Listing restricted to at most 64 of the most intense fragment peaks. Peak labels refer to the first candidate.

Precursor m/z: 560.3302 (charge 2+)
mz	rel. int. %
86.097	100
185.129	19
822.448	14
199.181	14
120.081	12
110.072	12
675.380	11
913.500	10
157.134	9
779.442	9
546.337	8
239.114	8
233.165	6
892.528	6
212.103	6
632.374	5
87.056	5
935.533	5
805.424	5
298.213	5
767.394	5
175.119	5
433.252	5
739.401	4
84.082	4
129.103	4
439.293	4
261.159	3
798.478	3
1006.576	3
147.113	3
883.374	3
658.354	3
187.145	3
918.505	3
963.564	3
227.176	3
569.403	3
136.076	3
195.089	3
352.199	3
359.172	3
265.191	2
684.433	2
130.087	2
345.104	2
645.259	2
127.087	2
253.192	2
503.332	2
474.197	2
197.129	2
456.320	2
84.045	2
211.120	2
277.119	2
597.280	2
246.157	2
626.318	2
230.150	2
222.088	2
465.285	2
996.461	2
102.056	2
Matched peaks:
- y1+ +R, 175.119
- y3+ +SK[Carbamyl], 433.252
- y4+ +L, 546.337
- y5+ +E, 675.380
- y6+ +F, 822.448
- y7+ +L, 935.533
- y8+ +A, 1006.576
- b2+ +IA, 185.129
- b3+ +L, 298.213
- y5-NH3+, 658.354
- y6-NH3+, 805.424
- y7-NH3+, 918.505
- a2+, 157.134
- LF-CO internal, 233.165
- LF internal, 261.159
- FE internal, 277.119
- Imm-E-H2O, 84.045
- Imm-L/I, 86.097
- Imm-E, 102.056
- Imm-F, 120.081
Proposed peptide: IALFELSK[Carbamyl]R
P(correct): 90%
Formula: C51H86N14O14 | Intensity explained: 57% | Protein match: Transcription antitermination protein NusB (nusB, A0A6S5JRH4) | Position in protein: 87-95 | Species: Enterobacter cloacae | Neutral mass: 1118.646 Da

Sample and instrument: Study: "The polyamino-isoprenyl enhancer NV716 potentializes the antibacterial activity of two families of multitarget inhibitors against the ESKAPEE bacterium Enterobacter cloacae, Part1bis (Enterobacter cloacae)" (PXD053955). The biological material was derived from Enterobacter cloacae. Sample conditions: strain: ATCC 23355; material: cell lysate; extract: streptavidin enrichment of click-labelled proteins. Peptides were produced with trypsin as the protease. Instrument used: Q Exactive Plus. Processing: isotope clusters collapsed and converted to charge 1; other peaks left as measured.